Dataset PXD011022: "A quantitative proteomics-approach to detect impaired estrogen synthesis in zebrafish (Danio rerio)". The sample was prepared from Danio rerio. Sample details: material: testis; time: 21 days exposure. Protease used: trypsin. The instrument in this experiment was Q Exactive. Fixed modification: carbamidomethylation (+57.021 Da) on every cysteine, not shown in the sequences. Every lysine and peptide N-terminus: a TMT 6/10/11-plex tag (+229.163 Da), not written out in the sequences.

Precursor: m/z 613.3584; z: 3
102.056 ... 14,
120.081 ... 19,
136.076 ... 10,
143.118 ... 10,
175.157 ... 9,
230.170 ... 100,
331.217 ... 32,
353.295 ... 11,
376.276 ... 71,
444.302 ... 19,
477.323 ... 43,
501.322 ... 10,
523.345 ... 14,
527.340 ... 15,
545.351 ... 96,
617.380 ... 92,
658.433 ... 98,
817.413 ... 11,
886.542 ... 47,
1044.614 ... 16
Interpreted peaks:
230.17 → cleaved tag
331.22 → b1+
376.28 → y1+
444.30 → b2+
477.32 → y2+
527.34 → b3-H2O+
545.35 → b3+
617.38 → y4-CH4SO+
658.43 → b4+
886.54 → b6+
1044.61 → b8+
Assignment: TLTLIDTGIGM(ox)TK [50%]; alternatively TLTIIDTGIGM(ox)TK [50%]
Leucine and isoleucine cannot be told apart here.
Measured neutral mass: 1837.053 Da